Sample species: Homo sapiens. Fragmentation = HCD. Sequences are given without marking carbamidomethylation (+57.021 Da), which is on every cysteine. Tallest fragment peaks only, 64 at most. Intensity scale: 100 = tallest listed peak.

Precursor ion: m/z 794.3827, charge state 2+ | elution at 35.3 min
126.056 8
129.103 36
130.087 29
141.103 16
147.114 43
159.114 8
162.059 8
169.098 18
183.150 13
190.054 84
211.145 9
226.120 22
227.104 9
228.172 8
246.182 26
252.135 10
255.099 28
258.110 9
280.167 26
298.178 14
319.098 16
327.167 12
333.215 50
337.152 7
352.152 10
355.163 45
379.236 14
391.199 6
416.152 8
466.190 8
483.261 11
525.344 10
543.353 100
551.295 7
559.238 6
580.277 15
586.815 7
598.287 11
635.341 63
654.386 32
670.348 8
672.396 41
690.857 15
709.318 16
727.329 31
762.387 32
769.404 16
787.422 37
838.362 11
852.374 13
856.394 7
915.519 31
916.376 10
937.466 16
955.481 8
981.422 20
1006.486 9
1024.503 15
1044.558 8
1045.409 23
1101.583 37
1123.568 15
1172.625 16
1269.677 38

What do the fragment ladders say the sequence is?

For the precursor at m/z 794.3827 in charge state 2+, the neutral mass is 1586.751 Da.

y series, C-terminal residue first, counted from water plus a proton (19.018):
y1 147.114: +128.096 = K
y2 246.182: +99.068 = V
y3 333.215: +87.033 = S
y5 543.353: +210.138 = a gap that fits L/I + P (order open)
y6 672.396: +129.043 = E
y7 787.422: +115.026 = D
y8 915.519: +128.097 = K
y9 1044.558: +129.039 = E
y10 1101.583: +57.025 = G
y11 1172.625: +71.042 = A
y12 1269.677: +97.052 = P
What is left from the last y ion to MH+: 318.08 = a gap of unknown composition

b series | from N-terminus | start H+ (1.007):
b1 190.054: +189.047 = M(+15.99) with the terminal +42.01
b2 319.098: +129.044 = E
b3 416.152: +97.054 = P
b(n) 916.376: +500.224 = a gap of unknown composition

What the steps support is (+42.01)-M(+15.99)EPAGEKDE<gap 210.138>SVK; they leave the rest open.

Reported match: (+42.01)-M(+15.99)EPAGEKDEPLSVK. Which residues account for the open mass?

The gap of 210.138 is PL, calculated 210.137.
Whole peptide: calculated 1586.750 Da, measured 1586.751.

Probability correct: 99%
Fragment matches:
147.114  y1
246.182  y2
333.215  y3
543.353  y5
672.396  y6
787.422  y7
915.519  y8
1044.558  y9
1101.583  y10
551.295  y10++
1172.625  y11
586.815  y11++
1269.677  y12
635.341  y12++
190.054  b1
319.098  b2
416.152  b3
916.376  b8
129.103  y1-H2O
130.087  y1-NH3
228.172  y2-H2O
525.344  y5-H2O
654.386  y6-H2O
690.857  y13-H2O++
255.099  b2-CH4SO
352.152  b3-CH4SO
852.374  b8-CH4SO
981.422  b9-CH4SO
162.059  a1
762.387  prec-CH4SO++
141.103  internal PA-CO
169.098  internal PA
183.150  internal PL-CO
211.145  internal PL
226.120  internal PAG
227.104  internal EP
258.110  internal AGE
280.167  internal PLS-H2O
298.178  internal PLS
355.163  internal EPAG
483.261  internal PAGEK
598.287  internal PAGEKD